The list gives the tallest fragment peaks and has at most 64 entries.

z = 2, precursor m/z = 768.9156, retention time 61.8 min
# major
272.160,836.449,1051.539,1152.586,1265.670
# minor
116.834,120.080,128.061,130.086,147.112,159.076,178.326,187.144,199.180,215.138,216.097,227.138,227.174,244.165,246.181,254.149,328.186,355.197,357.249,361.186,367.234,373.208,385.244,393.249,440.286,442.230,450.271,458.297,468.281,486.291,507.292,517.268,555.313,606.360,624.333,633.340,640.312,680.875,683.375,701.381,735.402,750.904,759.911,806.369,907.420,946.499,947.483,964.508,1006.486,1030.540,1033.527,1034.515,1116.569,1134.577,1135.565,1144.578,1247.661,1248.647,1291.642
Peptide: TGILTSQTEVNFVK
Conf.: almost certain
Other contenders: none
Mods: none; Formula: C68H113N17O23; Intensity explained: 92%; Cleavages seen: 12 of 13; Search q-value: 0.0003; Order taken from the database: T1-G2
Fragment matches:
1152.586 y10
1051.539 y9
272.160 b3
1265.670 y11
836.449 y7
964.508 y8
759.911 parent-H2O^2+
507.292 y4
385.244 b4
735.402 y6
606.360 y5
468.281 b5-H2O
624.333 y11-H2O^2+
633.340 y11^2+
947.483 y8-NH3
246.181 y2
147.112 y1
159.076 b2
486.291 b5
215.138 int LT
1134.577 y10-H2O
1135.565 y10-NH3
393.249 y3
1034.515 y9-NH3
458.297 a5
357.249 a4
1247.661 y11-H2O
1033.527 y9-H2O
244.165 a3
517.268 y9-H2O^2+
187.144 int LT-CO
130.086 y1-NH3
680.875 y12-H2O^2+
946.499 y8-H2O
555.313 b6-H2O
1291.642 b12
367.234 b4-H2O
1248.647 y11-NH3
199.180 int IL-CO
701.381 b7
1030.540 b10
227.174 int IL
1144.578 b11
254.149 b3-H2O
216.097 int SQ
361.186 int VNF
120.080 F immonium
683.375 b7-H2O

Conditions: Organisms in this study: Yarrowia lipolytica and Rhodotorula toruloides. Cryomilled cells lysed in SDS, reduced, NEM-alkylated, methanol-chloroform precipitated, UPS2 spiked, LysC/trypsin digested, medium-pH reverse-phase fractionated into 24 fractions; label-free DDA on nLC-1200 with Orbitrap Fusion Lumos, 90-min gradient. Recorded for this sample: strain: IFO0880; material: cells; method: label-free data-dependent acquisition, Orbitrap Fusion Lumos. Protease used: trypsin. Fragmentation | HCD.